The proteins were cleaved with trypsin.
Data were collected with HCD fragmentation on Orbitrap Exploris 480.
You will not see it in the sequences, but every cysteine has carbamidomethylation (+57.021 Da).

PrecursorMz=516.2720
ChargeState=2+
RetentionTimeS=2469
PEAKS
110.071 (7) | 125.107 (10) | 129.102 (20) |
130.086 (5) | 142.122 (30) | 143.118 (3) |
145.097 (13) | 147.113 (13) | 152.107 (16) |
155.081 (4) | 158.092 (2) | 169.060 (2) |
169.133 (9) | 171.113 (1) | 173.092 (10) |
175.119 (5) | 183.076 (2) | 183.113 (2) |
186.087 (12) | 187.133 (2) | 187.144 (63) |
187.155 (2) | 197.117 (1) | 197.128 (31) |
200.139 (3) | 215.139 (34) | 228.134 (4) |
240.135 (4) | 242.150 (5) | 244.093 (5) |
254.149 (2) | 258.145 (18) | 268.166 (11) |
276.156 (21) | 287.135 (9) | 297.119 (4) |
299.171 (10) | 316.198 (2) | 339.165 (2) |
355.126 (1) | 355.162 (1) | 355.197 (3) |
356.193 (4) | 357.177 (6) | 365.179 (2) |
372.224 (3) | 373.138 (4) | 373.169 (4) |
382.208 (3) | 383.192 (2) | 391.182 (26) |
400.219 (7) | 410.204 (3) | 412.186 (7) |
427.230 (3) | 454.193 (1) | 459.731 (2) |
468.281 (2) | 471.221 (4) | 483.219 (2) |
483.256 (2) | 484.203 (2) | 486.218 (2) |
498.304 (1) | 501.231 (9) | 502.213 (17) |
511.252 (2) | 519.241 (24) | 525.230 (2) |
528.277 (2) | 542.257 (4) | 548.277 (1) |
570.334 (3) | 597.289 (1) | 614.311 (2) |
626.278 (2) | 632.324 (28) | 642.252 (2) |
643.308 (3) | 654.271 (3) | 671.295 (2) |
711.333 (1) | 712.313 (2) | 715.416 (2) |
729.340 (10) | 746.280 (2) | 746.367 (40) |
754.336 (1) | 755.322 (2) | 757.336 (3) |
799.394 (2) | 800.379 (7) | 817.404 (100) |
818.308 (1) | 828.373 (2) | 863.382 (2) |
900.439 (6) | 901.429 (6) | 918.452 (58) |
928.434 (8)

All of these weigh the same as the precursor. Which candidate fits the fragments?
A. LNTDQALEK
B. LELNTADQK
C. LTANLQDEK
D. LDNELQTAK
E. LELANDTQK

LTANLQDEK, candidate C. Tally of matched b and y ions: 6 for A, 3 for B, 11 for C, 3 for D and 3 for E.

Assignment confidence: 99%
Annotated peaks: y_1-H2O = 129.102, y_1-NH3 = 130.086, TA-CO internal = 145.097, y_1 = 147.113, TA-H2O internal = 155.081, AN-CO internal = 158.092, TA internal = 173.092, AN internal = 186.087, a_2 = 187.144, b_2-H2O = 197.128, NL-CO internal = 200.139, b_2 = 215.139, NL internal = 228.134, LQ internal = 242.150, QD internal = 244.093, y_2-H2O = 258.145, b_3-H2O = 268.166, y_2 = 276.156, TAN internal = 287.135, ANL internal = 299.171, QDE-H2O internal = 355.126, NLQ internal = 356.193, LQD internal = 357.177, a_4 = 372.224, QDE internal = 373.138, y_3-H2O = 373.169, b_4-H2O = 382.208, b_4-NH3 = 383.192, y_3 = 391.182, b_4 = 400.219, ANLQ internal = 427.230, y_8++ = 459.731, NLQD internal = 471.221, LQDE internal = 486.218, y_4-H2O = 501.231, y_4-NH3 = 502.213, y_4 = 519.241, y_5-H2O = 614.311, y_5 = 632.324, y_6-NH3 = 729.340, y_6 = 746.367, y_7-H2O = 799.394, y_7-NH3 = 800.379, y_7 = 817.404, y_8-H2O = 900.439, y_8-NH3 = 901.429, y_8 = 918.452